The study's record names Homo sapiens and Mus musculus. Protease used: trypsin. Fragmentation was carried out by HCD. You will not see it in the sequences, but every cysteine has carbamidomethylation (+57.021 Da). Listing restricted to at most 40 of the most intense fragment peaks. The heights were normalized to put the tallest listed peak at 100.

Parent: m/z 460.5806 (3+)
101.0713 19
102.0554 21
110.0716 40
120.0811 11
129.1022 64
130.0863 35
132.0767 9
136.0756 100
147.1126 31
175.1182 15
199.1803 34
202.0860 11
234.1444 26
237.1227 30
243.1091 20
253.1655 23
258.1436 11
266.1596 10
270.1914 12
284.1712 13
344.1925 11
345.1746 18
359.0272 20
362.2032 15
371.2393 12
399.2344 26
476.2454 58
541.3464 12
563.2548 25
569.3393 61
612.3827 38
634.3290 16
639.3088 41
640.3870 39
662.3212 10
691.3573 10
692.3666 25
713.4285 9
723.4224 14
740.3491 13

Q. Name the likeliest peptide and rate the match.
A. LRELGATYNQSK
Est. probability: 99%

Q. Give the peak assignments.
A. Q immonium at 101.07 | E immonium at 102.06 | y1-H2O at 129.10 | y1-NH3 at 130.09 | Y immonium at 136.08 | y1 at 147.11 | y2 at 234.14 | int. NQ at 243.11 | b2-NH3 at 253.17 | b2 at 270.19 | y3-H2O at 344.19 | y3-NH3 at 345.17 | y3 at 362.20 | a3 at 371.24 | b3 at 399.23 | y4 at 476.25 | a5 at 541.35 | b5 at 569.34 | y5 at 639.31 | y6 at 740.35

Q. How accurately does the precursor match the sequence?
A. With a calculated m/z of 460.5808, the error comes to -0.4 ppm.